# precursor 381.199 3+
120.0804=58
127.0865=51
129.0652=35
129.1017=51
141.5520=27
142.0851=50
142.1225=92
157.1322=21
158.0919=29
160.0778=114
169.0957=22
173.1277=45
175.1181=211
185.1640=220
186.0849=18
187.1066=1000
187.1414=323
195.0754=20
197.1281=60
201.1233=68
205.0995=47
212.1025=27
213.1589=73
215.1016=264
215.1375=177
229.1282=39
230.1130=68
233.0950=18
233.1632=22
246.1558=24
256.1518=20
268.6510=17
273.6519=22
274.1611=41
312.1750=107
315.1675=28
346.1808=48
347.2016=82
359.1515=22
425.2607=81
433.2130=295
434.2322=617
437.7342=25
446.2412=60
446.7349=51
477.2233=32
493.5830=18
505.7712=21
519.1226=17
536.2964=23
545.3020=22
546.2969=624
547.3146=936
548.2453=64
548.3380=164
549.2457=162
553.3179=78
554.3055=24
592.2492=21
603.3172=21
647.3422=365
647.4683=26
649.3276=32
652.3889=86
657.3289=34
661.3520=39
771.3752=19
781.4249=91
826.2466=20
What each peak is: 175.12 (y1 +R); 312.18 (y2 +H); 425.26 (y3 +I); 553.32 (y4 +Q); 652.39 (y5 +V); 781.42 (y6 +E); 505.77 (y8++ +TQ); 233.10 (b2 +MT); 158.09 (y1-NH3); 536.30 (y4-NH3); 268.65 (y4-NH3++); 446.24 (y7-H2O++); 446.73 (y7-NH3++); 205.10 (a2)
First choice: MTQEVQIHR (confidence 0.90)
Mods: none | Calculated mass: 1140.5710 Da | Explained intensity: 12% | Bond coverage: 8 of 8 | Measured neutral mass: 1140.575 Da | Order not fixed by the main ion series: none

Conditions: The sample comes from Caenorhabditis elegans. Sample details: material: embryos; treatment: heat stress (26 °C); extract: GFP-Trap immunoprecipitation. The protease used was trypsin. Peptides were fragmented with HCD and the spectra were recorded on Orbitrap Exploris 480.